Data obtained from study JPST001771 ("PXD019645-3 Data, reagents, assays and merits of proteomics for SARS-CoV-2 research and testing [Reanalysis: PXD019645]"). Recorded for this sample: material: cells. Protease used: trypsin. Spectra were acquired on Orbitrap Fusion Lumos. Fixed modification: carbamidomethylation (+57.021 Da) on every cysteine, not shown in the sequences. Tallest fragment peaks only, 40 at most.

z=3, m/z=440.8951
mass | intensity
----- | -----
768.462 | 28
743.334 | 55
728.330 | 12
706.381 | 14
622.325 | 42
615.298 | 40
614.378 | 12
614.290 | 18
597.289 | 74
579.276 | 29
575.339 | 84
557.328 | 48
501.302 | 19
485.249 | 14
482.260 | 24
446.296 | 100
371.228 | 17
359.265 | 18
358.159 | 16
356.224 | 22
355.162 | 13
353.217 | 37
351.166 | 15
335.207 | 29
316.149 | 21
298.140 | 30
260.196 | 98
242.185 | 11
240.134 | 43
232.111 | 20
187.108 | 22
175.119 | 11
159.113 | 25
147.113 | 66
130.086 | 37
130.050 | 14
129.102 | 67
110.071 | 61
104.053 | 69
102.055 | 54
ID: EKLEDMESVLK - high, 99%
Mods: none; Calculated monoisotopic mass: 1319.6643 Da; Backbone bonds with an ion: 7 of 10; Observed mass: 1319.663 Da; Order taken from the database: E1-L3, E4-D5
Peaks accounted for: 102.06 = a1 | 104.05 = Imm-M | 129.10 = y1-H2O | 130.09 = y1-NH3 | 147.11 = y1 | 159.11 = internal SV-CO | 187.11 = internal SV | 240.13 = b2-H2O | 242.19 = y2-H2O | 260.20 = y2 | 298.14 = internal ESV-H2O | 316.15 = internal ESV | 353.22 = b3-H2O | 358.16 = internal LED | 359.27 = y3 | 371.23 = b3 | 446.30 = y4 | 482.26 = b4-H2O | 557.33 = y5-H2O | 575.34 = y5 | 579.28 = b10-NH3++ | 597.29 = b5-H2O | 615.30 = b5 | 706.38 = y6 | 728.33 = b6-H2O